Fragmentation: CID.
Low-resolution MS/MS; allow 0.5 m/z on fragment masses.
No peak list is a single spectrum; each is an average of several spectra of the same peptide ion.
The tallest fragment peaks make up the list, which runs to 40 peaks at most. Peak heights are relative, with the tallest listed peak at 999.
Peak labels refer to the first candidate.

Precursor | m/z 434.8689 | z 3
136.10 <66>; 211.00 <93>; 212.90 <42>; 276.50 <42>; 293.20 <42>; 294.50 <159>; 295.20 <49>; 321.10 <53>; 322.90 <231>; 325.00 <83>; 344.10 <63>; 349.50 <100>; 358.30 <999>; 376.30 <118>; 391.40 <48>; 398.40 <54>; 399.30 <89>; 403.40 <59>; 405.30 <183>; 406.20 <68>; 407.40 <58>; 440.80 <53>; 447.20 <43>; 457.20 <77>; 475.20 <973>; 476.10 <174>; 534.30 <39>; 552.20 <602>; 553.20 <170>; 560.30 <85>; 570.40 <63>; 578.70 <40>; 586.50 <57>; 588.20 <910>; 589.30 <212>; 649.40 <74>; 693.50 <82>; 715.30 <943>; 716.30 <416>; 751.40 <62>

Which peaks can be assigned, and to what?
y(4)	552.20
y(5)	715.30
y(5) 2+	358.30
y(9) 2+	586.50
b(4)	475.20
b(5)	588.20
b(6)	751.40
b(7) 2+	440.80
b(9) 2+	578.70
y(3)-H2O	405.30
y(4)-H2O	534.30
b(4)-H2O	457.20
a(4)	447.20
y(5)-H2O 2+ or y(5)-NH3 2+	349.50
b(6) 2+ or b(3)	376.30
immonium Y	136.10
b(4) iso1	476.10
y(4) iso1	553.20
b(5) iso1	589.30
y(5) iso1	716.30

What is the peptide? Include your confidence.
MDEVIYEEFK
Conf.: 0.99

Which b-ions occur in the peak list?
b4, b5, b6, b7 and b9.

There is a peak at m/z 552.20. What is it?
The signal at m/z 552.20 corresponds to y(4), namely the last 4 residues (EEFK), charge 1+.